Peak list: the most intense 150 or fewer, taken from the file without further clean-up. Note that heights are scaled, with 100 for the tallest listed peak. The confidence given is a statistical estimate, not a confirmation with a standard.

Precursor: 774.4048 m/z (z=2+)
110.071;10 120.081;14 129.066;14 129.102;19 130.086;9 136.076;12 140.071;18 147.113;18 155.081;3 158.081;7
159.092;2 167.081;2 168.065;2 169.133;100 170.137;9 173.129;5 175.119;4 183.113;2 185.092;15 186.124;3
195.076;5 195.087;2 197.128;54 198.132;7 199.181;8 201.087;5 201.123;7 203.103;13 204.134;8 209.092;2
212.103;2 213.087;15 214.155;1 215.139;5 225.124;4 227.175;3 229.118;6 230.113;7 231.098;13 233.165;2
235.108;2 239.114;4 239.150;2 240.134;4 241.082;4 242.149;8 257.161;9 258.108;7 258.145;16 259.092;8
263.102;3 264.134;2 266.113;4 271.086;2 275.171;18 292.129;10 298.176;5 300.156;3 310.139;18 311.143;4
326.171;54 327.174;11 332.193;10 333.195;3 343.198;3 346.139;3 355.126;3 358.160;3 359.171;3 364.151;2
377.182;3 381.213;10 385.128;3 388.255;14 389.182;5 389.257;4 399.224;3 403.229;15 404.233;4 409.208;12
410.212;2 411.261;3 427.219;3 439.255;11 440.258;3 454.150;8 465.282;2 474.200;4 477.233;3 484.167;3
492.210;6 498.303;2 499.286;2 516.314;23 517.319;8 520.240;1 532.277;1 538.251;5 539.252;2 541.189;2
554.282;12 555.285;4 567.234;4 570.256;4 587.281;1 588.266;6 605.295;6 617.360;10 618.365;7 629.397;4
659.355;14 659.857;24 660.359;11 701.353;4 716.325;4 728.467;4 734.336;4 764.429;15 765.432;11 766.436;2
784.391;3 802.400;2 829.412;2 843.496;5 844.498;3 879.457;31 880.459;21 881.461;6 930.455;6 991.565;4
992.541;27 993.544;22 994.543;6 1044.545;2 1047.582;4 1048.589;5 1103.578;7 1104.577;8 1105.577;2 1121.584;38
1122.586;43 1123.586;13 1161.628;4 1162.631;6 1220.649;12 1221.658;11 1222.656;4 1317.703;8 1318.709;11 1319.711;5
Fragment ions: y1+ = 147.113, y2+ = 275.171, y3+ = 388.255, y4+ = 516.314, y5+ = 617.360, y6+ = 764.429, y7+ = 879.457, y8+ = 992.541, y9+ = 1121.584, y10+ = 1220.649, y11+ = 1317.703, y11++ = 659.355, b2+ = 231.098, b4+ = 427.219, y1-H2O+ = 129.102, y1-NH3+ = 130.086, y2-H2O+ = 257.161, y2-NH3+ = 258.145, y4-H2O+ = 498.303, y4-NH3+ = 499.286, y9-H2O+ = 1103.578, b2-H2O+ = 213.087, b3-H2O+ = 310.139, b4-H2O+ = 409.208, b5-H2O+ = 538.251, a2+ = 203.103, a3+ = 300.156, a4+ = 399.224, internal TPV = 298.176, internal PVE = 326.171, internal TQI = 343.198, internal DFT-H2O = 346.139, internal ELD = 358.160, internal FTQ-H2O = 359.171, internal DFT = 364.151, internal FTQ = 377.182, internal PVEL = 439.255, internal LDFT = 477.233, internal DFTQ = 492.210, internal PVELD = 554.282, internal PVELDF = 701.353, imm(F) = 120.081, b3-H2O+ 13C = 311.143, internal PVE 13C = 327.174, y3+ 13C = 389.257, b4-H2O+ 13C = 410.212, internal PVEL 13C = 440.258, y4+ 13C = 517.319, b5-H2O+ 13C = 539.252, internal PVELD 13C = 555.285, y5+ 13C = 618.365, y6+ 13C = 765.432, y6+ 13C2 = 766.436, y7+ 13C = 880.459, y7+ 13C2 = 881.461, y8+ 13C = 993.544, y8+ 13C2 = 994.543, y9-H2O+ 13C = 1104.577, y9-H2O+ 13C2 = 1105.577, y9+ 13C = 1122.586, y9+ 13C2 = 1123.586, y10+ 13C = 1221.658, y10+ 13C2 = 1222.656, y11+ 13C = 1318.709, y11+ 13C2 = 1319.711
Top candidate: ETPVELDFTQIQK
Estimated probability: 0.99
Modified residues: none; Formula: C69H110N16O24; Calculated mass: 1546.7879 Da; Protein: Transcription termination/antitermination protein NusG (nusG2, L7VTS8); Position in protein: 162-174; Protein's organism: Thermoclostridium stercorarium; Precursor neutral mass: 1546.795 Da
Looks chimeric with: GAEENGFDVIIAGAGK, charge 2, m/z 774.39; its peaks: b2+ = 129.066, y2+ = 204.134, b3+ = 258.108, y4+ = 332.193, y5+ = 403.229, y7+ = 629.397, y8+ = 728.467, y9+ = 843.496, y11+ = 1047.582, y12+ = 1161.628

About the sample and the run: Conditions of this sample: organism: SEM1b microbial consortium (Ruminiclostridium thermocellum, Coprothermobacter proteolyticus, Methanothermobacter thermautotrophicus and others); material: cells from culture; medium: spruce cellulose medium; time: 13 h. Proteolysis was carried out with trypsin. Tandem mass spectra were obtained on Q Exactive by means of HCD fragmentation.